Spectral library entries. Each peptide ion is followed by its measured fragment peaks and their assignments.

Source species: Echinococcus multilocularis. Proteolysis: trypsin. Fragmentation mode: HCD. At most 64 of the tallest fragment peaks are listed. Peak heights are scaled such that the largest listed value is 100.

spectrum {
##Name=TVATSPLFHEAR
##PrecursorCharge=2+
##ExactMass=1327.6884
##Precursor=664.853
#m/z (Th)	RelativeIntensity [%]	Ion
101.072	12
110.072	19	immonium H
115.087	4
120.081	10	immonium F
126.055	4
128.107	5
129.102	35
130.087	8
136.076	37
141.102	5
147.113	11
155.081	5	internal AT-H2O
158.093	4	y1-NH3
171.077	6
173.093	8	internal AT
173.129	100	a2
175.119	21	y1
183.113	6	b2-H2O
183.149	5	internal PL-CO
186.124	6
201.123	55	b2
211.108	4
211.145	5	internal PL
216.419	5
216.453	5
216.473	4
217.134	6
223.108	4
228.134	29
233.092	16
242.113	7
244.166	5	a3
246.156	13	y2
249.159	6
251.103	4
261.157	5
272.160	12	b3
284.163	4
303.177	5
327.203	6
362.203	6
375.198	6	y3
433.242	5
435.235	11	y7++
478.752	4	y8++
503.294	5
503.797	11
512.259	12	y4
531.317	8
659.321	14	y5
676.328	5
761.457	5
772.413	6	y6
839.391	9
869.465	48	y7
909.533	5
913.400	4
956.495	21	y8
1002.450	8
1005.578	5
1006.590	9
1057.542	19	y9
1101.516	5
1128.579	36	y10
}
Chance of being right: 0.99

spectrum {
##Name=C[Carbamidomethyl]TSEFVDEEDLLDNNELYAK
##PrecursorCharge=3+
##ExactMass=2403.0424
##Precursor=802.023
#m/z (Th)	RelativeIntensity [%]	Ion
175.119	14
185.165	100
199.071	7
199.181	24
201.123	14	y2-NH3
207.112	15
213.160	79
216.098	12
216.132	18
217.081	10
218.150	26	y2
227.066	8
227.175	13
232.140	41
233.165	7
235.108	14
241.082	7
245.077	32
262.086	12	b2
302.668	7
331.106	7	b3-H2O
345.156	8
345.225	18
356.109	10	internal DEE-H2O
357.176	9	internal NEL
360.229	8
364.150	11	internal SEF
374.120	10	internal DEE
381.213	35	y3
460.148	10	b4-H2O
471.237	8
473.156	12
478.158	11	b4
489.145	14	internal DEED
492.294	20
494.298	15	y4
569.266	9
586.247	10
597.236	8	a5
607.214	7	b5-H2O
625.227	13	b5
639.362	23
706.281	8	b6-H2O
724.299	11	b6
737.378	7	y6
768.402	27
776.412	11
839.322	9	b7
851.429	19	y7
883.430	16
891.431	15
966.454	60	y8
970.465	24
1019.484	19	y17-H2O++
1027.485	93
1079.541	26	y9
1080.529	9
1138.523	24
1155.549	16
1212.424	10	b10
1242.572	52
1247.593	10
1376.626	9
1389.641	38
}
Chance of being right: 0.99

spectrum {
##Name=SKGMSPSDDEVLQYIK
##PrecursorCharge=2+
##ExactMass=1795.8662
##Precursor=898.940
#m/z (Th)	RelativeIntensity [%]	Ion
129.102	39	y1-H2O
130.087	5	y1-NH3
136.076	9	immonium Y
147.113	11	y1
171.113	3
175.119	4
183.149	11
198.123	3	b2-H2O
199.072	4
203.066	4
205.097	3
211.144	19
215.765	6
216.134	10	b2
217.082	4
228.171	4
242.149	3
246.182	17
249.160	2
255.146	3	b3-H2O
260.197	5	y2
273.156	4	b3
276.134	4
310.212	17
312.155	21
324.229	2
328.192	5
330.166	21
342.177	2
345.158	6
397.244	2
404.195	4	b4
405.213	2	internal LQY
415.257	5
423.260	6	y3
425.239	4
432.191	4
439.254	3
443.250	8
456.318	100
473.218	3	b5-H2O
491.230	5	b5
512.309	2
522.290	3
540.303	7
544.190	2	internal PSDDE
551.316	4	y4
569.404	7
621.356	3
639.369	3
643.258	4	internal PSDDEV
653.384	4
653.833	3	y11++
664.402	6	y5
752.459	3
880.553	9
892.512	3	y7
1007.540	3	y8
1047.462	3
1133.476	4	b11
1306.651	15	y11
1374.607	3
1393.678	8	y12
1581.745	5	y14
}
Chance of being right: 0.99

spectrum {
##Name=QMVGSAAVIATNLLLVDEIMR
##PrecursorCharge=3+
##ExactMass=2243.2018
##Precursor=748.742
#m/z (Th)	RelativeIntensity [%]	Ion
155.081	17
167.081	12
175.119	31	y1
184.108	11
185.165	8
198.088	7	internal TN-H2O
199.180	10	internal LL-CO
200.139	8	internal NL-CO
201.123	6
216.098	14	internal TN
226.119	18
227.175	8	internal LL
228.135	7	internal NL
232.112	10	a2
260.107	15	b2
268.165	12
269.124	7	internal ATN-H2O
287.134	15	internal ATN
289.132	10	y2-NH3
297.192	7
302.627	6
302.671	8
306.159	12	y2
314.152	6
329.182	7	internal TNL
342.146	10	b3-NH3
344.145	6	internal VDE
358.161	6	internal DEI
359.174	10	b3
372.688	9	y6-H2O++
386.203	9
399.170	9	b4-NH3
400.219	9	internal IATN
419.242	17	y3
429.231	20	y7-H2O++
457.227	8	internal LVDE
464.748	12
468.191	7
506.267	12
513.305	9
539.227	12
548.286	47	y4
557.238	8	b6-NH3
570.322	7
616.317	11
619.833	10
627.289	16	b7-H2O
628.277	19	b7-NH3
645.302	23	b7
663.314	52	y5
726.359	35	b8-H2O
727.351	19	b8-NH3
744.370	45	b8
762.380	79	y6
772.411	12
839.449	10	b9-H2O
857.455	12	b9
875.465	100	y7
988.549	81	y8
1101.637	17	y9
1125.579	7	b12-H2O
1215.677	13	y10
1316.728	12	y11
1387.741	7
}
Chance of being right: 0.99